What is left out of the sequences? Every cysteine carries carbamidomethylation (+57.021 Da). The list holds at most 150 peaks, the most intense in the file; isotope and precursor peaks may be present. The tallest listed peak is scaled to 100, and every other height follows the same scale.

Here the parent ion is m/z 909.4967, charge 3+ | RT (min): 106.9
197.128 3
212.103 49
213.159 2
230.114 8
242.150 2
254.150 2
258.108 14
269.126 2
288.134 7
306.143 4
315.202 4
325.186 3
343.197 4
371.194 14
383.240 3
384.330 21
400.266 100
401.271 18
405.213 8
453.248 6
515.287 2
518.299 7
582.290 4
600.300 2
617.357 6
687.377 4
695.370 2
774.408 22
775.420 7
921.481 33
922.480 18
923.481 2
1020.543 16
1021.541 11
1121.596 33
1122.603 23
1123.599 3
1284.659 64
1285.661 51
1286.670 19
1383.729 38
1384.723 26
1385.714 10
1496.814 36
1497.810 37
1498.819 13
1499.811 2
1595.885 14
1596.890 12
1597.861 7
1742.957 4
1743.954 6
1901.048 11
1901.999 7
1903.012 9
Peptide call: GTALGAEIIGTFVLVYTVFSATDPKR
Confidence: 99%
Competing matches: nothing close
Modifications: none; Formula: C126H200N30O37; Bond coverage: 15 of 25; Neutral mass: 2725.468 Da
Explained peaks: b(3)-H2O = 212.103; int. VL = 213.159; b(3) = 230.114; int. ALG = 242.150; int. GAE = 258.108; int. GTF-H2O = 288.134; int. GTF = 306.143; a(4) = 315.202; b(4)-H2O = 325.186; b(4) = 343.197; int. LGAE = 371.194; y(3)-NH3 = 383.240; y(3) = 400.266; y(3)+i = 401.271; int. GTFV = 405.213; b(6)-H2O = 453.248; y(4) = 515.287; b(7)-H2O = 582.290; b(7) = 600.300; y(6) = 687.377; b(8)-H2O = 695.370; y(7) = 774.408; y(8) = 921.481; y(8)+i = 922.480; y(8)+2i = 923.481; y(9) = 1020.543; y(9)+i = 1021.541; y(10) = 1121.596; y(10)+i = 1122.603; y(10)+2i = 1123.599; y(11) = 1284.659; y(11)+i = 1285.661; y(11)+2i = 1286.670; y(12) = 1383.729; y(12)+i = 1384.723; y(13) = 1496.814; y(13)+i = 1497.810; y(13)+2i = 1498.819; y(13)+3i = 1499.811; y(14) = 1595.885; y(14)+i = 1596.890; y(15) = 1742.957; y(15)+i = 1743.954

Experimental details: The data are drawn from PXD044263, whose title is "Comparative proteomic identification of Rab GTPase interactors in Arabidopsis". The specimen is from Arabidopsis thaliana. Sample conditions: strain: Col-0; material: roots; treatment: naphthyl acetic acid; dose: 5 µM; time: 3 days after treatment (17 days growth); medium: 0.3x Murashige and Skoog, 1% sucrose, liquid; extract: anti-GFP co-immunoprecipitation of crosslinked microsomes. Proteins were digested with trypsin. The instrument was Q Exactive.